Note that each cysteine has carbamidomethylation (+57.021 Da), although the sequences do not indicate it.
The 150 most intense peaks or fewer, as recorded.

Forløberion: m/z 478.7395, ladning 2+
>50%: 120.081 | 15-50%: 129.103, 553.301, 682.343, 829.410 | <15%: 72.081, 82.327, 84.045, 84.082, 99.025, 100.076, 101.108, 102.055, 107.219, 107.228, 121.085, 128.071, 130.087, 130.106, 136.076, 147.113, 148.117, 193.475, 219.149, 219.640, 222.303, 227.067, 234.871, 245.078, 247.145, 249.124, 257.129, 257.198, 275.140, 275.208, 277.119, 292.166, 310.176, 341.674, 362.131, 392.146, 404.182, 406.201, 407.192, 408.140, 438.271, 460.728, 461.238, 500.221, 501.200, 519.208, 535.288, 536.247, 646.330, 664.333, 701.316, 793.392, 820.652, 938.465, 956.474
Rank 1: (+27.99)-VFEDYKK 0.80
Precursor neutral mass: 955.464 Da
Identified fragments: 72.081: V immonium | 84.045: E-H2O immonium | 84.082: K-NH3 immonium | 100.076: a1 | 101.108: K immonium | 102.055: E immonium | 120.081: F immonium | 121.085: F immonium isotope | 128.071: b1 | 129.103: y1-H2O | 130.087: y1-NH3 | 130.106: y1-H2O isotope | 136.076: Y immonium | 147.113: y1 | 148.117: y1 isotope | 227.067: internal ED-H2O | 245.078: internal ED | 247.145: a2 | 249.124: internal FE-CO | 257.129: b2-H2O | 257.198: y2-H2O | 275.140: b2 | 275.208: y2 | 277.119: internal FE | 292.166: internal YK | 341.674: y5++ | 392.146: internal FED | 404.182: b3 | 406.201: y6-H2O++ | 407.192: internal DYK | 408.140: internal EDY | 438.271: y3 | 501.200: b4-H2O | 519.208: b4 | 535.288: y4-H2O | 553.301: y4 | 664.333: y5-H2O | 682.343: y5 | 829.410: y6 | 956.474: parent

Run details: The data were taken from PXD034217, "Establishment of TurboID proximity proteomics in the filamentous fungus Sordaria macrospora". In terms of species, the sample is from Sordaria macrospora. Protein cleavage by trypsin. The instrument used was Q Exactive HF. Fragments with a clear isotope pattern were recalculated as singly charged ions.